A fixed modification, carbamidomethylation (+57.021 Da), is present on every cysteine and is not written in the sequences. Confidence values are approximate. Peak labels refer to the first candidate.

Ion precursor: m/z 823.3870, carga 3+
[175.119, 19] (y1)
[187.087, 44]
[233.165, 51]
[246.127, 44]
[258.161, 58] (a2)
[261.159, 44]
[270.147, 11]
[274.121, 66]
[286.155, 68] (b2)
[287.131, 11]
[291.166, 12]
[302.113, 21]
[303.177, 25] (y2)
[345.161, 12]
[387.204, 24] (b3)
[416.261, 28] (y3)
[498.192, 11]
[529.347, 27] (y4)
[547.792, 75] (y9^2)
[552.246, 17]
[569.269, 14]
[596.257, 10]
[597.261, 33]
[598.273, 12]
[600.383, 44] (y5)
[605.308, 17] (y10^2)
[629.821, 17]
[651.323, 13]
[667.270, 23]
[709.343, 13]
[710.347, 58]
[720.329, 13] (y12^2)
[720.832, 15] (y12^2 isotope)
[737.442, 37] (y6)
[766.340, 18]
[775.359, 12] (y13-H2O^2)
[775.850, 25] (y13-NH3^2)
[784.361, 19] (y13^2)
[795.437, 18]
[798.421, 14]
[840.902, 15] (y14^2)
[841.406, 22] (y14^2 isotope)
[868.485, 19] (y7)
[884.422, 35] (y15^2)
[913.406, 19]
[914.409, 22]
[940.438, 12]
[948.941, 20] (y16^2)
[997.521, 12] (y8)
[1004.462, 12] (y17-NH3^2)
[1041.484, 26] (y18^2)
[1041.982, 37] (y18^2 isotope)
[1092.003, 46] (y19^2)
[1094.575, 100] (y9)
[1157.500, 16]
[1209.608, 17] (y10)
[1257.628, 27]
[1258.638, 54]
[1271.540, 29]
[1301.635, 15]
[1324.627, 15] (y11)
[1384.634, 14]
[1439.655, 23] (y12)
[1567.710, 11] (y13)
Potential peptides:
* VWTGQESLQDDDPEMHALIQR | secure, 99%
Elemental formula: C105H162N30O37S
Precursor error: -1.9 ppm
Explained intensity: 54%
Backbone bonds with an ion: 18 of 20
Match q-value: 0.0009
Protein match: glycine hydroxymethyltransferase (NEMVEDRAFT_v1g184037, A7S060)
Position in protein: 32-52
Species: Nematostella vectensis
Neutral mass: 2467.139 Da

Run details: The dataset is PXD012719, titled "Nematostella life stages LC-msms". Sample species: Nematostella vectensis. Peptides were generated by digestion with trypsin. For these measurements the instrument was Q Exactive and fragmentation was done by HCD.